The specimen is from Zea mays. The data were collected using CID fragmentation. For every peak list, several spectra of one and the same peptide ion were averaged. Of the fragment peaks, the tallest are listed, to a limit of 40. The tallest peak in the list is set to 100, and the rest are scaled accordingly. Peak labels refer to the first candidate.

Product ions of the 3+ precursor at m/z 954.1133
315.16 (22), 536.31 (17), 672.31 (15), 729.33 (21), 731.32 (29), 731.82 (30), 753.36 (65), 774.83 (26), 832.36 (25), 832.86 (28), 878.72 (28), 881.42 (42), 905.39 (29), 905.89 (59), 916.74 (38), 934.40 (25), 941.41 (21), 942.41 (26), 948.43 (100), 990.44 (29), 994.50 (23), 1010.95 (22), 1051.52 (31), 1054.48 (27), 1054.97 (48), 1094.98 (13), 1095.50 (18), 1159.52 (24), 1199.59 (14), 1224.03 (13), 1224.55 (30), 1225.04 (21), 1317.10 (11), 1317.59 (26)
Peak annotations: parent-NH3 3+ 948.43, y6 753.36, b16 2+ 13C 905.89, b19 2+ 13C 1054.97, y7 881.42, y9 1051.52, y21 2+ 13C 1224.55, b13 2+ 13C 731.82, b13 2+ 731.32, b16 2+ 905.39, b18 2+ 990.44, b19 2+ 1054.48, y23 2+ 13C 1317.59, b14 2+ 774.83, y20 2+ 1159.52, y8 994.50, b3 315.16, b7 729.33, y21 2+ 13C2 1225.04, y16 2+ 941.41, y19 2+ 13C 1095.50, y4 536.31, b6 672.31, y21 2+ 1224.03, y19 2+ 1094.98, y23 2+ 1317.10
Possible identities:
  INSVEEGIHHC[Carbamidomethyl]NASNFGLQGC[Carbamidomethyl]IFTR 99%
PTMs: carbamidomethylation on C11 and carbamidomethylation on C21 | Chemical formula: C121H186N38O39S2 | Calculated monoisotopic mass: 2859.3181 Da | Bond coverage: 14 of 24 | From protein: NADP-dependent glyceraldehyde-3-phosphate dehydrogenase (GPN1, Q43272) | Taxon: Zea mays | Residues whose order the peaks leave open: I1-N2, I8-H9, H10-A13, N15-F16, G20-C21, I22-R25